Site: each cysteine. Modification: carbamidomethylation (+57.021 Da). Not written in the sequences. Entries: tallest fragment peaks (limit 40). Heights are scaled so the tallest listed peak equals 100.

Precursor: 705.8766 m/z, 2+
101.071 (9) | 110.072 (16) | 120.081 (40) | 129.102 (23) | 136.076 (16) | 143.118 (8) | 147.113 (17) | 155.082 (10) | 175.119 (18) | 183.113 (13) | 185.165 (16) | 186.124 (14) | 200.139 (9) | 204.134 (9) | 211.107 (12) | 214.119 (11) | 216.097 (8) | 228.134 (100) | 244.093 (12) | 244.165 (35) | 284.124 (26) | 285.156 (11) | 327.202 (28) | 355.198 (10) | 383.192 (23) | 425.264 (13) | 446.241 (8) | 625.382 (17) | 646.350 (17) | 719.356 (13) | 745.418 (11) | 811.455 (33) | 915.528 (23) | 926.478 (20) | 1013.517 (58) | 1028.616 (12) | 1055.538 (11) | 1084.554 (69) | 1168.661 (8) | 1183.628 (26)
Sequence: INVASDWSIHLR (confidence 0.99)
PTMs: none
Elemental formula: C63H99N19O18
Explained intensity: 55%
Backbone bonds with an ion: 8 of 11
Source protein: Neutral alpha-glucosidase AB (GANAB, Q14697)
Order not fixed by the main ion series: I1-N2, S8-I9, H10-L11
Fragment ions: 110.072: Imm-H | 175.119: y1+ | 186.124: int(NV-CO) | 200.139: a2+ | 211.107: b2-NH3+ | 214.119: int(NV) | 228.134: b2+ | 285.156: int(NVA) | 327.202: b3+ | 425.264: y3+ | 625.382: y5+ | 811.455: y6+ | 926.478: y7+ | 1013.517: y8+ | 1084.554: y9+ | 1183.628: y10+

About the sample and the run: The origin of the sample is Homo sapiens. Experimental condition: run type: fraction series; strain: Hep3B; material: cells; health: hepatocellular carcinoma; method: Q Exactive, data-dependent LC-MS/MS; fraction: fraction 13. These are HCD spectra.